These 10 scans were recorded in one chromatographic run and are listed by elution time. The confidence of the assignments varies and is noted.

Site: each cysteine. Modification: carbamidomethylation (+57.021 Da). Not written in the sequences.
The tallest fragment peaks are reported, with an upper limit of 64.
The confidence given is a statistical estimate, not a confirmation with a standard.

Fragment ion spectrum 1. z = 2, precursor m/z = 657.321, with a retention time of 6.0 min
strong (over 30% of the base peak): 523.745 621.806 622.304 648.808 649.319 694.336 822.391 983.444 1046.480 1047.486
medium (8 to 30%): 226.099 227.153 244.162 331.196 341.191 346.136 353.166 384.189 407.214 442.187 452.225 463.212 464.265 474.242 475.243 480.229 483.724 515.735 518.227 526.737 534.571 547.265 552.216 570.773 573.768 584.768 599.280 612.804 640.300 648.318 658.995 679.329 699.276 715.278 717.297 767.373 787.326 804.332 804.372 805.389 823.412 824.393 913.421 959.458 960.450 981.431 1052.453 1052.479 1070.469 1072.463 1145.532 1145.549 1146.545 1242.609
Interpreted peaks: y2 (244.162), y3 (331.196), y5 (547.265), y6 (694.336), y7 (822.391), y8 (959.458), y8++ (480.229), y9 (1046.480), y9++ (523.745), y10 (1145.549), y11 (1242.609), y11++ (621.806), b7 (767.373), b7++ (384.189), b9 (983.444), b10 (1070.469), y7-H2O (804.372), y11-H2O++ (612.804), b5-H2O (474.242), b9-NH3++ (483.724), b10-H2O (1052.479), b10-H2O++ (526.737), precursor-H2O++ (648.318), precursor-NH3++ (648.808), y11++ M+1 (622.304), y9 M+1 (1047.486), y10 M+1 (1146.545)
Peptide: APVSHQFSESPK
Reliability: very strong
Other candidates: nothing close

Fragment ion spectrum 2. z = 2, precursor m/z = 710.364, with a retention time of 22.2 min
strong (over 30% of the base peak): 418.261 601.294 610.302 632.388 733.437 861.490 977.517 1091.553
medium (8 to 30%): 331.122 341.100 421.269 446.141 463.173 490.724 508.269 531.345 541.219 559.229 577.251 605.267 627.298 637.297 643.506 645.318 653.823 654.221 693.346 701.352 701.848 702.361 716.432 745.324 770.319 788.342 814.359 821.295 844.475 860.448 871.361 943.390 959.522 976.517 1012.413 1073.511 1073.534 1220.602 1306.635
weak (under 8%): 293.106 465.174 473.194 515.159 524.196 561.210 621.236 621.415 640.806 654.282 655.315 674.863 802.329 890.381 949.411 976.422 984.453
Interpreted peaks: y4 (418.261), y5 (531.345), y6 (632.388), y7 (733.437), y8 (861.490), y9 (976.517), y10 (1091.553), y11++ (610.302), y12 (1306.635), y12++ (653.823), b5 (559.229), b7 (788.342), b10 (1073.511), y8-NH3 (844.475), y10-H2O (1073.534), y11-H2O++ (601.294), y12-NH3++ (645.318), b5-H2O (541.219), b7-H2O (770.319), b8-H2O (871.361), b9-H2O (984.453), precursor-H2O++ (701.352), precursor-NH3++ (701.848), int SQD (331.122), y9 M+1 (977.517)
Peptide: LSQDDQTTIASLK
Reliability: very strong
Other candidates: nothing close

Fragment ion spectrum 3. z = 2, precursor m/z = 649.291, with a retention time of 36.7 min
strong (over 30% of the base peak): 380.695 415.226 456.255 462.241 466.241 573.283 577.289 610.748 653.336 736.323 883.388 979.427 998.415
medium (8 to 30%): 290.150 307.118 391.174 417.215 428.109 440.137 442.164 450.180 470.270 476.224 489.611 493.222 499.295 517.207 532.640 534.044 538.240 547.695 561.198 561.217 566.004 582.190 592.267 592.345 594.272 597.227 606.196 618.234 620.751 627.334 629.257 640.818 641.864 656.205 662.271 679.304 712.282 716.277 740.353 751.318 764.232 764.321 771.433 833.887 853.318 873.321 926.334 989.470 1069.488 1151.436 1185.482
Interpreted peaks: y5 (592.267), y6 (679.304), y7 (736.323), y8 (883.388), y9 (998.415), y6-NH3 (662.271)
Peptide: IWDFGSGQEMK
Reliability: very strong
Other candidates: nothing close

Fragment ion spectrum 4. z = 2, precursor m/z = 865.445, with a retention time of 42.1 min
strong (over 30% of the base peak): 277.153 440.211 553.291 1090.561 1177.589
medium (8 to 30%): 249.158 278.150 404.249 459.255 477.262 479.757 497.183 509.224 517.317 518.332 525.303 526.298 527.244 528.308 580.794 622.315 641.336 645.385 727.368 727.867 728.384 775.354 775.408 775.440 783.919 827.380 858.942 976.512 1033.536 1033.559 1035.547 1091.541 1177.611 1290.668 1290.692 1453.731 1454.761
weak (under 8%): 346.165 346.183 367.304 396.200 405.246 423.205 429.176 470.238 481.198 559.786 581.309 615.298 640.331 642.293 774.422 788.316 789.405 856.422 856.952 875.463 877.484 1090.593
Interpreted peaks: y4 (404.249), y6 (645.385), y7 (774.422), y8 (875.463), y9 (976.512), y10 (1033.559), y11 (1090.561), y12 (1177.611), y13 (1290.692), y14 (1453.731), y14++ (727.368), y15++ (783.919), b2 (277.153), b3 (440.211), b4 (553.291), b5 (640.331), y9-H2O++ (479.757), y12-NH3++ (580.794), y15-NH3++ (775.408), b5-H2O (622.315), a2 (249.158), a4 (525.303), precursor-NH3++ (856.952)
Peptide: YIYISGGTTEQISGLK
Reliability: very strong
Other candidates: nothing close

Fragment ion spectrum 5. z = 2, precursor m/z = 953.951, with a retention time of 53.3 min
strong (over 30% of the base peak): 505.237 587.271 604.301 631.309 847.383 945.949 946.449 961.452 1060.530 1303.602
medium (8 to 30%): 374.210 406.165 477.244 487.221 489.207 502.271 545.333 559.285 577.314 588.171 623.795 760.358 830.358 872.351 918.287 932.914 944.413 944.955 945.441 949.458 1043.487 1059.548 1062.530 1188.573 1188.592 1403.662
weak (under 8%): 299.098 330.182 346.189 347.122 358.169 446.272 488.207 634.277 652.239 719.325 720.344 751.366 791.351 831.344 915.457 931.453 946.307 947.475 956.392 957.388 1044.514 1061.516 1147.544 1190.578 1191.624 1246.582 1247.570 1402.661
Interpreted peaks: y3 (374.210), y4 (502.271), y5 (631.309), y6 (760.358), y7 (847.383), y8 (946.449), y9 (1059.548), y10 (1188.592), y11 (1303.602), y12 (1402.661), y13++ (751.366), b4 (406.165), b5 (505.237), b6 (604.301), b7 (719.325), b9 (961.452), b10 (1060.530), b11 (1147.544), b5-H2O (487.221), b5-NH3 (488.207), b6-NH3 (587.271), b8-H2O (830.358), b8-NH3 (831.344), b9-NH3 (944.413), b10-NH3 (1043.487), precursor-H2O++ (944.955), precursor-NH3++ (945.441), int GSNV (358.169), precursor-NH3++ M+1 (945.949), y12 M+1 (1403.662)
Peptide: FGSNVVDELVSEEQAQR
Reliability: very strong
Other candidates: nothing close

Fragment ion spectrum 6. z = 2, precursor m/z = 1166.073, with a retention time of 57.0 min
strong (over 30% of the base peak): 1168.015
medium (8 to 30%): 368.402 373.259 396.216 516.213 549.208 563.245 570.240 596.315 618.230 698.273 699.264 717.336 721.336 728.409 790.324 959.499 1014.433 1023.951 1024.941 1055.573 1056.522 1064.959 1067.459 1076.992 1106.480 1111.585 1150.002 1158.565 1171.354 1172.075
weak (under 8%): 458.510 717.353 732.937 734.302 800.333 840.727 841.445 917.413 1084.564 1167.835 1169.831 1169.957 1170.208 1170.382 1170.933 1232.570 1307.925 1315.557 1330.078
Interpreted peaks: y3 (373.259), y7 (841.445), y9 (1055.573), b6 (734.302)
Peptide: EKEESMPINFATLNPQEVVR
Reliability: weak
Other candidates: nothing close

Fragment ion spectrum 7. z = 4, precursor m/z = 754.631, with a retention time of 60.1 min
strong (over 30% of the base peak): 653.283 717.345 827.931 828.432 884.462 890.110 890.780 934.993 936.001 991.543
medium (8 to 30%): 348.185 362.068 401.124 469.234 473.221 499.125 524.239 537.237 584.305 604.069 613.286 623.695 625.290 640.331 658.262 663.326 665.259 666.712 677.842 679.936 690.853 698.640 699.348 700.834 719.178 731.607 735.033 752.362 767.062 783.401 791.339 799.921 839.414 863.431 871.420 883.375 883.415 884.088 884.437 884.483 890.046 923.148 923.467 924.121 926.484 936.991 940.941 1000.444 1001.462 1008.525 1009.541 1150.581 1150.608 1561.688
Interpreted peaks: y9 (991.543), y15++ (827.931), y16++ (884.483), y17++ (934.993), y18++ (1008.525), y21+++ (767.062), y25+++ (890.110), y26+++ (923.148), b3 (348.185), b7 (717.345), b9 (871.420), b10 (1000.444), y17-NH3++ (926.484), b7-H2O (699.348), int PGSQPG (524.239), y15++ M+1 (828.432)
Peptide: TFVPGSQPGEFTLGNIQNHPGLTSYVVR
Reliability: strong
Other candidates: nothing close

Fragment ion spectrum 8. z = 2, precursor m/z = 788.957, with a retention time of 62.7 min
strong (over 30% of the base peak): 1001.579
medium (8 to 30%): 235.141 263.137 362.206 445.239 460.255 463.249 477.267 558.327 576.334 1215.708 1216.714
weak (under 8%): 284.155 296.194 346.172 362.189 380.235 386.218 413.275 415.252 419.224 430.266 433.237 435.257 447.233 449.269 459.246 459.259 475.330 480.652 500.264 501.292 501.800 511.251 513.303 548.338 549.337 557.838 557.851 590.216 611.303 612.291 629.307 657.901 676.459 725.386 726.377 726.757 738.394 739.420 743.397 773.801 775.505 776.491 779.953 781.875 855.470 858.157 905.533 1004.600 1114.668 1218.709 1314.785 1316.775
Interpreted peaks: y7 (775.505), y9 (1001.579), y9++ (501.292), y10 (1114.668), y10++ (557.838), y11 (1215.708), y12 (1314.785), y12++ (657.901), y13++ (739.420), b2 (263.137), b3 (362.206), b4 (463.249), b5 (576.334), y10-NH3++ (549.337), b4-H2O (445.239), b5-H2O (558.327), a2 (235.141), a4 (435.257), a5 (548.338), precursor-H2O++ (779.953), int TVTL (415.252), int YVTL (477.267), int PETTVT (629.307), y11 M+1 (1216.714)
Peptide: VYVTLPETTVTLLK
Reliability: strong
Other candidates: nothing close

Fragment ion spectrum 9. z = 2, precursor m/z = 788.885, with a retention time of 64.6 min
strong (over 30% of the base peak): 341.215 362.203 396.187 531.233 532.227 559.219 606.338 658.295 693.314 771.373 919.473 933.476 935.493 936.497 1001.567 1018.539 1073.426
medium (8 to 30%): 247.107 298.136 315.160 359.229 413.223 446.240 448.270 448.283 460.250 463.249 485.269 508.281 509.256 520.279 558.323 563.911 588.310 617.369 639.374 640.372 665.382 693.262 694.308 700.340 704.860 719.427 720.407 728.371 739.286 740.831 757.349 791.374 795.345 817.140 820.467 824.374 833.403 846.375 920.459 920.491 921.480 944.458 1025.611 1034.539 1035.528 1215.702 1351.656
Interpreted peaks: y6 (693.314), y8 (919.473), y8++ (460.250), y9 (1018.539), b4 (559.219), b5 (658.295), b6 (771.373), y3-NH3 (315.160), a2 (247.107), a4 (531.233)
Peptide: [Gln->pyro-Glu]-QYFHVILTEMANK
Reliability: strong
Other candidates: nothing close
Apparently also in the isolation window: LLDNWDTLASTLSK (2+), giving y4 (448.270), y6 (606.338), y8 (820.467), y9 (935.493)

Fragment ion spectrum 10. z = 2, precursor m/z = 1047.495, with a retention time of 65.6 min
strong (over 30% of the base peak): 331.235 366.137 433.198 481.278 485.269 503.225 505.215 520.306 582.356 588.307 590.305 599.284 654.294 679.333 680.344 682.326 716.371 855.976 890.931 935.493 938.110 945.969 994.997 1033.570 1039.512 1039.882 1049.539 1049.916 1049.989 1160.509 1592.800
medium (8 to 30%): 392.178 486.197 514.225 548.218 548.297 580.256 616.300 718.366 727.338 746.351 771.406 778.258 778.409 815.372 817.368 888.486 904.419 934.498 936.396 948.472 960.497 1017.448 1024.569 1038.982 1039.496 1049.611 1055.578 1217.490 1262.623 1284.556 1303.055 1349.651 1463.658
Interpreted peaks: y4 (433.198), y5 (580.256), y6 (679.333), y7 (778.409), y9 (934.498), y10 (1033.570), y12 (1262.623), y13 (1349.651), b5 (503.225), b6 (616.300), b11 (1160.509), b5-NH3 (486.197), b6-NH3 (599.284), b7-H2O (727.338), a6 (588.307), precursor-NH3++ (1038.982)
Peptide: GMSLNLESDNVGVVVFGNDK
Reliability: strong
Other candidates: nothing close

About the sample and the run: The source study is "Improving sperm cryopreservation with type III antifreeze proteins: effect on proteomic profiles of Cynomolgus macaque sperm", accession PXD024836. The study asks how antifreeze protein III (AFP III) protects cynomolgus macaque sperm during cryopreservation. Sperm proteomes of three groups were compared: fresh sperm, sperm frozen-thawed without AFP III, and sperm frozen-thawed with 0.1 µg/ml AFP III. Conditions of this sample: organism: Macaca fascicularis; material: sperm. The peptides result from digestion with trypsin. The measurements were made on timsTOF Pro.